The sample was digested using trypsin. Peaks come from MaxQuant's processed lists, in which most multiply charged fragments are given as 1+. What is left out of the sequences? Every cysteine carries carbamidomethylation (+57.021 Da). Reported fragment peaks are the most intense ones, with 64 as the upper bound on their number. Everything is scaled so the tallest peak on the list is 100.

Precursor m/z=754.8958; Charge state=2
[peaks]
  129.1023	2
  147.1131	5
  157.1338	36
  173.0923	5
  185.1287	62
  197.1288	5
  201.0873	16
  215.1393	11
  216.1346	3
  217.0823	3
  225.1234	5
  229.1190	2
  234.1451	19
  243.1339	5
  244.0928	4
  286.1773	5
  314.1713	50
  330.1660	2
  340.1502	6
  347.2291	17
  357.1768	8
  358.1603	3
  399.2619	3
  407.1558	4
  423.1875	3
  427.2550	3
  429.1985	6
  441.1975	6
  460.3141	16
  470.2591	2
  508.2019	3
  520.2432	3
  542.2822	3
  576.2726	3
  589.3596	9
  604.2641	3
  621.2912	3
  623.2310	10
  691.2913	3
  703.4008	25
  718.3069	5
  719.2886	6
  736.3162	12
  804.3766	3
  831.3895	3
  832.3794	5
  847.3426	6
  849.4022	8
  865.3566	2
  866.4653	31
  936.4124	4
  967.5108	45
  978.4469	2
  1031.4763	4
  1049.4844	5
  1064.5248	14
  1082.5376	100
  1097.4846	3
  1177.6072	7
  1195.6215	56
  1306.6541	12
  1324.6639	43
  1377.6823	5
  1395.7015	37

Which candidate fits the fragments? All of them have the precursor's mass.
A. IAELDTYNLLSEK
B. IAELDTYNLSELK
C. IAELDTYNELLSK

Which one? C, IAELDTYNELLSK. Matched ions (b and y): 13 for A, 13 for B and 17 for C.

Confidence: 0.99
Peaks accounted for:
129.10	y1-18
147.11	y1
157.13	a2
173.09	int AE-28
185.13	b2
201.09	int AE
215.14	int EL-28
216.13	y2-18
217.08	int DT
225.12	int EL-18
229.12	int LD
234.15	y2
243.13	int EL
244.09	int NE
286.18	a3
314.17	b3
330.17	int LDT
340.15	int ELD-18
347.23	y3
357.18	int NEL
358.16	int ELD
399.26	a4
407.16	int YNE
427.26	b4
429.20	int AELD
460.31	y4
470.26	int NELL
508.20	int TYNE
520.24	int YNEL
542.28	b5
589.36	y5
703.40	y6
866.47	y7
967.51	y8
1031.48	b9-18
1049.48	b9
1064.52	y9-18
1082.54	y9
1177.61	y10-18
1195.62	y10
1306.65	y11-18
1324.66	y11
1377.68	y12-18
1395.70	y12